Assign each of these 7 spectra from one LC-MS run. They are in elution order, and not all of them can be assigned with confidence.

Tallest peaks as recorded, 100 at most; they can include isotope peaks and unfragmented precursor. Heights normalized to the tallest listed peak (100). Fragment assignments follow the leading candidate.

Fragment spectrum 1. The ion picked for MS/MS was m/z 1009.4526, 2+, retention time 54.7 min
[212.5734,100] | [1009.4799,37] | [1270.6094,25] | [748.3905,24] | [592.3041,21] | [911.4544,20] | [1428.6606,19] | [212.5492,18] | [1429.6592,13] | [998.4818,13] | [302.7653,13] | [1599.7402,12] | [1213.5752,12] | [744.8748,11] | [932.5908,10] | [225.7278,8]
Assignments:
1270.6094 y14
748.3905 y8
592.3041 y6
911.4544 y9
1428.6606 y16
1429.6592 y16 iso1
998.4818 y10
1599.7402 y18
1213.5752 y13
Top hit: N(deam)GTGSGNGTGSGASYGVSGSSVR with an M+1 precursor (toss-up, 50%) or NGTGSGNGTGSGASYGVSGSSVR with an M+2 precursor (long shot, 30%) or NGTGSGN(deam)GTGSGASYGVSGSSVR with an M+1 precursor (long shot, 10%)
A deamidated peptide is hard to tell from a heavier isotope of the unmodified one.
Protein match: Uncharacterized protein (CHLRE_06g259100v5, A0A2K3DMK6)

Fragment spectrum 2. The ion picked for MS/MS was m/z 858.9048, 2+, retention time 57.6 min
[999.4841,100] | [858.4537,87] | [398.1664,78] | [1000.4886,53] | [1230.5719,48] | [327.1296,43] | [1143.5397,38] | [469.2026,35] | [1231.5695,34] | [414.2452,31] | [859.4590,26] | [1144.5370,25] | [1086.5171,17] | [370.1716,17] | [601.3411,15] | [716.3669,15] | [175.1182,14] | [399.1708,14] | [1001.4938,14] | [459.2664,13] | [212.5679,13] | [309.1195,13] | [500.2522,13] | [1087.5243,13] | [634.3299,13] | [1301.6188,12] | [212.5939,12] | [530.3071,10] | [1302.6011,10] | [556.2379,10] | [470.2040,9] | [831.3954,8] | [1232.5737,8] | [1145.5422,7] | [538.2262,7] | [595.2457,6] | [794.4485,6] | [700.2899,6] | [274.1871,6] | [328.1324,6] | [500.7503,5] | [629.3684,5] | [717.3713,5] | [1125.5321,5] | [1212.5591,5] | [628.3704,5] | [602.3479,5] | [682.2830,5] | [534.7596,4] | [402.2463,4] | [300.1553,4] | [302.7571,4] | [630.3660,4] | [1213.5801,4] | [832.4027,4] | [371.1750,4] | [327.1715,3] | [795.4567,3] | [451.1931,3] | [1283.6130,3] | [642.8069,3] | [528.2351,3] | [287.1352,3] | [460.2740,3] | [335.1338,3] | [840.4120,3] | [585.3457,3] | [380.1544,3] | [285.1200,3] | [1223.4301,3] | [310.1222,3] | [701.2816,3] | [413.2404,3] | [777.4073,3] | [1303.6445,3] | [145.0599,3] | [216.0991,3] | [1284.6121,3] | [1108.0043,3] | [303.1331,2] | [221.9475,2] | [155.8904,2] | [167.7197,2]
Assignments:
999.4841 y11
398.1664 b5-17
1000.4886 y11 iso1
1230.5719 y14
327.1296 b4-17
1143.5397 y13
469.2026 b6-17
1231.5695 y14 iso1
1144.5370 y13 iso1
1086.5171 y12
601.3411 y7
716.3669 y8
175.1182 y1
399.1708 b5-17 iso1
1001.4938 y11 iso2
459.2664 y5
1087.5243 y12 iso1
1301.6188 y15
530.3071 y6
556.2379 b7-17
470.2040 b6-17 iso1
831.3954 y9
1232.5737 y14 iso2
1145.5422 y13 iso2
700.2899 b9-17
274.1871 y2
328.1324 b4-17 iso1
717.3713 y8 iso1
1125.5321 y13-18
1212.5591 y14-18
602.3479 y7 iso1
534.7596 y12-18^2
402.2463 y4
832.4027 y9 iso1
287.1352 b3
460.2740 y5 iso1
145.0599 SG internal
216.0991 ASG internal
Top hit: QASGAASGSPADDAAGGAVR with an M+1 precursor (very likely, 85%) or Q(deam)ASGAASGSPADDAAGGAVR (long shot, 10%)
A deamidated peptide is hard to tell from a heavier isotope of the unmodified one.
PTMs: none | Bond coverage: 14 of 19 | Protein match: RNA helicase (CHLRE_03g171650v5, A0A2K3DX35)

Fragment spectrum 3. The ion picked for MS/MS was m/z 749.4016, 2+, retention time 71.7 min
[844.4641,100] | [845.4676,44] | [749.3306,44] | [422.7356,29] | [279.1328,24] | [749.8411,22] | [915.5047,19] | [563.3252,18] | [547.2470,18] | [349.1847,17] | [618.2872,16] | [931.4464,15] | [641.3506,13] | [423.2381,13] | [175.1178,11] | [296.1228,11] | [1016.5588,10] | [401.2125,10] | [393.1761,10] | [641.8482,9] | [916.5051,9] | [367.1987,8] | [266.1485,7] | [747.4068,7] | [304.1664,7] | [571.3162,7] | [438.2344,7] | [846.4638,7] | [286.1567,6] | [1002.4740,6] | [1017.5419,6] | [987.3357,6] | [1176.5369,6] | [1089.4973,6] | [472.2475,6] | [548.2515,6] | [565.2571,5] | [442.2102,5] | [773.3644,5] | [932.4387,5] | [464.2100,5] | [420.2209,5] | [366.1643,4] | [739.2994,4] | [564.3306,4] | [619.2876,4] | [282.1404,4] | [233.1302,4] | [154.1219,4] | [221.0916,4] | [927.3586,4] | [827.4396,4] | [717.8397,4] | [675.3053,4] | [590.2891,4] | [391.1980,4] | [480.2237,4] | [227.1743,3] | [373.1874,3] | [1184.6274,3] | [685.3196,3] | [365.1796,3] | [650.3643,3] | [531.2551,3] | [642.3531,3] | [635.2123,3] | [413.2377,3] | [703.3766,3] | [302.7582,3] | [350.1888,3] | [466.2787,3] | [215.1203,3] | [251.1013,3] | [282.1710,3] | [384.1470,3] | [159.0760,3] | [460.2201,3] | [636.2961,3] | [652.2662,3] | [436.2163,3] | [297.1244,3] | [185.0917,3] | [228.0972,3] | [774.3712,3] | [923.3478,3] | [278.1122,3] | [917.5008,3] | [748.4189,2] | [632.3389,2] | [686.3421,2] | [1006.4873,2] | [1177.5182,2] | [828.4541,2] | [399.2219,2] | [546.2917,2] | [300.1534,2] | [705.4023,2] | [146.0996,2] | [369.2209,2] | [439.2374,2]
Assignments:
844.4641 y8
845.4676 y8 iso1
422.7356 y8^2
915.5047 y9
563.3252 y5
641.3506 y13^2
423.2381 y8^2 iso1
175.1178 y1
296.1228 b3-17
1016.5588 y10
393.1761 b4-17
641.8482 y13^2 iso1
916.5051 y9 iso1
367.1987 PPAT internal
266.1485 PPA internal
747.4068 y7
438.2344 PPATA internal
846.4638 y8 iso2
565.2571 b6-17
464.2100 b5-17
564.3306 y5 iso1
827.4396 y8-17
1184.6274 y12
650.3643 y6
642.3531 y13^2 iso2
466.2787 y4
636.2961 b7-17
297.1244 b3-17 iso1
185.0917 SP internal
917.5008 y9 iso2
632.3389 y6-18
546.2917 y5-17
369.2209 y3
439.2374 PPATA internal iso1
Top hit: QSPPATAPPSPPPPR with an M+1 precursor (very likely, 85%) or Q(deam)SPPATAPPSPPPPR (long shot, 10%)
A deamidated peptide is hard to tell from a heavier isotope of the unmodified one.
PTMs: none | Bond coverage: 11 of 14 | Protein match: Phosphoglycerate mutase (CHLRE_05g232550v5, A0A2K3DRW1)

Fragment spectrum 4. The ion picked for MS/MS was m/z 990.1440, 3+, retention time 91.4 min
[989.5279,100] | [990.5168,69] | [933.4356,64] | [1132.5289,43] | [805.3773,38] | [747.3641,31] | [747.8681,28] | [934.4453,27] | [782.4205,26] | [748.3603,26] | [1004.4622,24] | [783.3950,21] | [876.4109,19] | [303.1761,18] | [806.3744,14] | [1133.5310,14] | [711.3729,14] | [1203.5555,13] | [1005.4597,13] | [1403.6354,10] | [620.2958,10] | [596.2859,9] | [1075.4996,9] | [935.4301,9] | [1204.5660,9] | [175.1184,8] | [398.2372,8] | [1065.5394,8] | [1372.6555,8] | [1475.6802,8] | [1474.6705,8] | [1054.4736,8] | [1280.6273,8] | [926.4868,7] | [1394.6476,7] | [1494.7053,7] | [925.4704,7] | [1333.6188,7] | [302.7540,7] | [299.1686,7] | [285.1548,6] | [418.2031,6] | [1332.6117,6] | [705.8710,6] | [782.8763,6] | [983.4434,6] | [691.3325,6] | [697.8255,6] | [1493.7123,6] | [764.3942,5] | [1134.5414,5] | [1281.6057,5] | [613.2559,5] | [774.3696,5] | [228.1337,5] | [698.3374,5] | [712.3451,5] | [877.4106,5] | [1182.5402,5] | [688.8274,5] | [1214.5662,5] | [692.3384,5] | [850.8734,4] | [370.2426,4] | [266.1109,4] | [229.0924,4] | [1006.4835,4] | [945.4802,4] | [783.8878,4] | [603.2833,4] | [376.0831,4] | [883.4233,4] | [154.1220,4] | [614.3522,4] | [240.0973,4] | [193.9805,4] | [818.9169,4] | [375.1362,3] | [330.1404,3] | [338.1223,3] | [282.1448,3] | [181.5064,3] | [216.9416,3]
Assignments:
933.4356 y11
1132.5289 y14
805.3773 y9
934.4453 y11 iso1
782.4205 b10
1004.4622 y12
876.4109 y10
303.1761 y3
806.3744 y9 iso1
1133.5310 y14 iso1
711.3729 b9
1203.5555 y15
1005.4597 y12 iso1
1403.6354 y17
620.2958 y6
1075.4996 y13
1204.5660 y15 iso1
175.1184 y1
398.2372 b5
1065.5394 b13
1475.6802 y18 iso1
1474.6705 y18
1280.6273 b16
1394.6476 b17
1494.7053 b18 iso1
1333.6188 y16 iso1
299.1686 b4
285.1548 VQG internal
418.2031 y4
1332.6117 y16
691.3325 y7
1493.7123 b18
764.3942 b10-18
1134.5414 y14 iso2
228.1337 b3
877.4106 y10 iso1
692.3384 y7 iso1
370.2426 a5
603.2833 y6-17
330.1404 SGAN internal
Top hit: LGGAVQGGAAPDASGANVAAEAGAAGAGGATTDAGR with an M+1 precursor (near certain, 99%)
PTMs: none | Bond coverage: 23 of 35 | Protein match: Uncharacterized protein (CHLRE_07g344450v5, A0A2K3DKW0)

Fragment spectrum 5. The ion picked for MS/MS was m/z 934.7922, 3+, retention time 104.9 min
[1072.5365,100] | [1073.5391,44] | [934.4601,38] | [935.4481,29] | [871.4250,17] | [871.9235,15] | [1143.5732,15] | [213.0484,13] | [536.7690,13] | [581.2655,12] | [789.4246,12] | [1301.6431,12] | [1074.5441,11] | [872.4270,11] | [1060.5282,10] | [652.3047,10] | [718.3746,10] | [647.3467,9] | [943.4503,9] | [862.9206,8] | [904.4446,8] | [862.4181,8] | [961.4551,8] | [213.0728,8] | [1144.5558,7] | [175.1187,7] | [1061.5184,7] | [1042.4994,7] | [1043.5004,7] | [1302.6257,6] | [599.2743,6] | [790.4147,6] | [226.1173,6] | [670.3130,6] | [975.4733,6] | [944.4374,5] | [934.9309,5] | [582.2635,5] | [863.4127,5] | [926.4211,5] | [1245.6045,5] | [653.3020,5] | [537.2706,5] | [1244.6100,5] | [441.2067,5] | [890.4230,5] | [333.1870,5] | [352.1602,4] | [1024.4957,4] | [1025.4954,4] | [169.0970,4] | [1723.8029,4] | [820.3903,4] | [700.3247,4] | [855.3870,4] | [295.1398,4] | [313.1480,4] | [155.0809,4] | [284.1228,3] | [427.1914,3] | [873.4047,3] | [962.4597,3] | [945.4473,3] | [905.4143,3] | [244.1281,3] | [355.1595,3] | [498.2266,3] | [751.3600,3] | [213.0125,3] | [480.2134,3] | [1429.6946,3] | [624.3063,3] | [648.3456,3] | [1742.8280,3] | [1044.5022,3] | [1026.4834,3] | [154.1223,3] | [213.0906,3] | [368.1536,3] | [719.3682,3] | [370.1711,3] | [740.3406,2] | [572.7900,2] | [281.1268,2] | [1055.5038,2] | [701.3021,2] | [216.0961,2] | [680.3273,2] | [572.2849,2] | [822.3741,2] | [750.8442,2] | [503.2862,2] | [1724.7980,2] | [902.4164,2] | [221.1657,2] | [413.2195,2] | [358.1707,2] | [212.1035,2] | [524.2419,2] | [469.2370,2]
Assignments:
1072.5365 y12
1073.5391 y12 iso1
934.4601 parent^3
871.4250 y21^2
871.9235 y21^2 iso1
1143.5732 y13
536.7690 y12^2
789.4246 y9
1301.6431 y15
1074.5441 y12 iso2
872.4270 y21^2 iso2
1060.5282 b12
718.3746 y8
647.3467 y7
943.4503 b11-18
862.9206 y21-18^2 iso1
904.4446 y10
862.4181 y21-18^2
961.4551 b11
175.1187 y1
1042.4994 b12-18
1043.5004 b12-18 iso1
226.1173 PGA internal
975.4733 y11
944.4374 b11-17
1245.6045 y14 iso1
537.2706 y12^2 iso1
1244.6100 y14
441.2067 PGASGA internal
890.4230 b10
333.1870 y3
169.0970 AP internal
1723.8029 y21-18
700.3247 b8-18
313.1480 PGAS internal
155.0809 PG internal
284.1228 PAD internal
873.4047 b10-17
962.4597 b11 iso1
945.4473 b11-17 iso1
244.1281 TAA internal
355.1595 APAD internal
1429.6946 b17
648.3456 y7 iso1
1044.5022 b12-18 iso2
370.1711 PGASG internal
572.7900 y13^2 iso1
1055.5038 y12-17
701.3021 b8-17
216.0961 GAS internal
572.2849 y13^2
503.2862 y5
1724.7980 y21-18 iso1
Top hit: SGTSASNLTAAVPGASGAGTAPADAAGSAVSAR with an M+1 precursor (near certain, 99%)
PTMs: none | Bond coverage: 16 of 32 | Protein match: ATP-binding cassette half-transporter cadmium sensitive 1 (Cds1, Q6VTH1)

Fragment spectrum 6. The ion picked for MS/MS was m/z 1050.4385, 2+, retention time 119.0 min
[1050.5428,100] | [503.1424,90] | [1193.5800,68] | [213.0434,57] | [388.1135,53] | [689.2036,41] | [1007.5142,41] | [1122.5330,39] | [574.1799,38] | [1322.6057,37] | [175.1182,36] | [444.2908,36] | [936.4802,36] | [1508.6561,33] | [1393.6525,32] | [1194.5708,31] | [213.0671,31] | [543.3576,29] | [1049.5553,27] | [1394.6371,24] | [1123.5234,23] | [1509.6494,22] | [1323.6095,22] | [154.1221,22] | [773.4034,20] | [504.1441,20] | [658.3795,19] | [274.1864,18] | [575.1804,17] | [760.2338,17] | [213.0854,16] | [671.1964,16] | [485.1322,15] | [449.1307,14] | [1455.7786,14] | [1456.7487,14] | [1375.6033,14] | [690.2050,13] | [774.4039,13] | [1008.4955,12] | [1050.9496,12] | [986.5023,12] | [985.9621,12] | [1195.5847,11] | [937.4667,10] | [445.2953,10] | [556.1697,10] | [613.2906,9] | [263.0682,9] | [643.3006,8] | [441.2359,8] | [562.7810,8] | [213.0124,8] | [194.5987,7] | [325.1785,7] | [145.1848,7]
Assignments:
503.1424 b4-18
1193.5800 y11
388.1135 b3-18
689.2036 b6-18
1007.5142 y9
1122.5330 y10
574.1799 b5-18
1322.6057 y12
175.1182 y1
444.2908 y4
936.4802 y8
1508.6561 y14
1393.6525 y13
543.3576 y5
1509.6494 y14 iso1
1323.6095 y12 iso1
773.4034 y7
504.1441 b4-18 iso1
658.3795 y6
274.1864 y2
575.1804 b5-18 iso1
760.2338 b7-18
449.1307 M(ox)DAD internal
690.2050 b6-18 iso1
774.4039 y7 iso1
445.2953 y4 iso1
263.0682 M(ox)D internal
Top hit: Q(deam)EM(ox)DADAEADAYDDVGLVR (likely, 70%) or QEM(ox)DADAEADAYDDVGLVR with an M+1 precursor (long shot, 20%)
A deamidated peptide is hard to tell from a heavier isotope of the unmodified one.
Protein match: Uncharacterized protein (CHLRE_07g315400v5, A8I699)

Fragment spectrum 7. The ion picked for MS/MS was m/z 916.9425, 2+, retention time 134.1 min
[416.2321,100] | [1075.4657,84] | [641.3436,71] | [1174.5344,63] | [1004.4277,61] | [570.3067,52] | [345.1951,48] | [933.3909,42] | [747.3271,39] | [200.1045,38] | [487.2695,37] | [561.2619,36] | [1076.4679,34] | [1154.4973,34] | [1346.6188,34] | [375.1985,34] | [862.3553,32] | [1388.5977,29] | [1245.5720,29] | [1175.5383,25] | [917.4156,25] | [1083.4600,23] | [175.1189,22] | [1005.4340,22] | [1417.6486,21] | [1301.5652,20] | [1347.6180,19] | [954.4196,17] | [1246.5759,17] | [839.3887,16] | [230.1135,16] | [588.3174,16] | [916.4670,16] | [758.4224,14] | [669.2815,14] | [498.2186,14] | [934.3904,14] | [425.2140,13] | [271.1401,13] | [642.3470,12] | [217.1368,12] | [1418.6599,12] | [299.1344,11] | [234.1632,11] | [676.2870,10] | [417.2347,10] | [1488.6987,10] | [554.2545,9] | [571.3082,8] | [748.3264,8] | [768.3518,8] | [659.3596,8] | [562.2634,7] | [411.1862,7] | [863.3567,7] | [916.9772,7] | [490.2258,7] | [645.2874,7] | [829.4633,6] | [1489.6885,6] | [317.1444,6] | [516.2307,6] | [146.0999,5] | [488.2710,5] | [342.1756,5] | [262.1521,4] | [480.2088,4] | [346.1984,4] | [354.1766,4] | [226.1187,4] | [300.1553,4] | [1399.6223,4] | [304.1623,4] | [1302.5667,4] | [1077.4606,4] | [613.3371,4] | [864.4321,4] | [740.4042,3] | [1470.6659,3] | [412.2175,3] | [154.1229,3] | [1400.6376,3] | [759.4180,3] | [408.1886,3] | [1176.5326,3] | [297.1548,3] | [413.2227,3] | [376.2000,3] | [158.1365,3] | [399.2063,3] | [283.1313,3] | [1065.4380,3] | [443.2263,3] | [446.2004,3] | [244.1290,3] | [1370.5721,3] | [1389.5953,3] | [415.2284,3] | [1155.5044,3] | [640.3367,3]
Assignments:
1075.4657 y11
1174.5344 y12
1004.4277 y10
933.3909 y9
747.3271 y7
200.1045 AQ internal
561.2619 y5
1076.4679 y11 iso1
1346.6188 y14
375.1985 y3
862.3553 y8
1245.5720 y13
1175.5383 y12 iso1
175.1189 y1
1005.4340 y10 iso1
1417.6486 y15
1347.6180 y14 iso1
1246.5759 y13 iso1
934.3904 y9 iso1
271.1401 AAQ internal
1418.6599 y15 iso1
676.2870 y6
1488.6987 y16
748.3264 y7 iso1
562.2634 y5 iso1
863.3567 y8 iso1
490.2258 y4
342.1756 b4
226.1187 AAT-18 internal
304.1623 y2
1176.5326 y12 iso2
376.2000 y3 iso1
244.1290 AAT internal
Top hit: AAAQAATAVAAADADADAER with an M+3 precursor (very likely, 95%) or AAQAAATAVAAADADADAER with an M+3 precursor (long shot, 5%)
Two adjacent residues could be the other way round.
PTMs: none | Bond coverage: 16 of 19 | Protein match: Uncharacterized protein (CHLRE_05g234641v5, A0A2K3DSL8)

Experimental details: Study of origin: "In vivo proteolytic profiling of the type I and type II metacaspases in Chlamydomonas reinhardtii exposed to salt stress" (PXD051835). The sample analysed here came from Chlamydomonas reinhardtii. Sample details: material: cells; extract: N-terminal peptides enriched by strong cation exchange; mix: wild type (light label) and metacaspase mutant (heavy label). Proteolytic enzyme: trypsin. Run on Q Exactive HF, fragmented with HCD.